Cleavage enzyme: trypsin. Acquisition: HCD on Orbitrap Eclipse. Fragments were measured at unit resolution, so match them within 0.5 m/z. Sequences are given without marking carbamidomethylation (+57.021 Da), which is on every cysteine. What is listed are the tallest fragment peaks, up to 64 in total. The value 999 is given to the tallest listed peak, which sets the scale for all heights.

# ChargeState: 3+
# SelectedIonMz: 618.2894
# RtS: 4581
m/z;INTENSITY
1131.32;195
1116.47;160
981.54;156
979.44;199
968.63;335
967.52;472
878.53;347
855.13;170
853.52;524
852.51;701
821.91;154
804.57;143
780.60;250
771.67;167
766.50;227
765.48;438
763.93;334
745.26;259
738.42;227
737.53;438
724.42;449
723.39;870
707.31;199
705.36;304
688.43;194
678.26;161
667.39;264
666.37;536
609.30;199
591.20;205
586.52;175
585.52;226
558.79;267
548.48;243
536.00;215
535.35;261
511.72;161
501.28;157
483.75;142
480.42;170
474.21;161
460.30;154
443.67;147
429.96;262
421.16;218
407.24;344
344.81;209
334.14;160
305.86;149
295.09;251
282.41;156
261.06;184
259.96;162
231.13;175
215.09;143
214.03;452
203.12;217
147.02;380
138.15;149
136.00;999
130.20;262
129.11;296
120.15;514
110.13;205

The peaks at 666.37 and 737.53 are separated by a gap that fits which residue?
Difference 71.16, in line with alanine (A) (residue mass 71.04).

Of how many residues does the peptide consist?
It has 16 residues.

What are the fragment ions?
y1 147.02
y3 407.24
y4 535.35
y5 666.37
y6 737.53
y7 852.51
y8 967.52
y15²⁺ 878.53
b3 334.14
b4 421.16
b6 609.30
b7 723.39
b8²⁺ 443.67
b9²⁺ 501.28
b10 1116.47
b10²⁺ 558.79
y1-H2O 129.11
b7-H2O 705.36
b11-H2O²⁺ 585.52
imm H 110.13
imm F 120.15
imm Y 136.00
y5 iso1 667.39
b7 iso1 724.42
y6 iso1 738.42
y8 iso1 968.63

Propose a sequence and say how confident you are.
{"PVHSSTNYDDAMQFLK": "confident"}

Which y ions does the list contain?
y1, y3, y4, y5, y6, y7, y8 and y15.

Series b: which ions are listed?
b3, b4, b6, b7, b8, b9 and b10.